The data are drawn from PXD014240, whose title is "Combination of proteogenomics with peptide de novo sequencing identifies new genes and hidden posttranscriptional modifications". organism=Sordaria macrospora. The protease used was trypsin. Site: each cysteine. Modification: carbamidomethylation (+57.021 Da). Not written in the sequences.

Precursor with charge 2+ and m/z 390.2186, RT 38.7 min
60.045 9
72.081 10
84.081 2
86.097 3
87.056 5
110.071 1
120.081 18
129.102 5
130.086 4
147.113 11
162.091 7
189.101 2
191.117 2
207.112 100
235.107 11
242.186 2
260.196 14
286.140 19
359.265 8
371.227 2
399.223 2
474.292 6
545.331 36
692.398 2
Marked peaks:
147.113: y1
260.196: y2
359.265: y3
474.292: y4
545.331: y5
692.398: y6
235.107: b2
129.102: y1-H2O
130.086: y1-NH3
242.186: y2-H2O
60.045: a1
207.112: a2
286.140: int. ADV
399.223: int. ADVL
72.081: immonium V
84.081: immonium K-NH3
86.097: immonium L/I
120.081: immonium F
First choice: SFADVLK, probability 0.99
Elemental formula: C36H58N8O11 | Theoretical neutral mass: 778.4225 Da | Precursor error: +0.2 ppm | Share of listed intensity explained: 93% | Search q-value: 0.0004 | Residues whose order the peaks leave open: none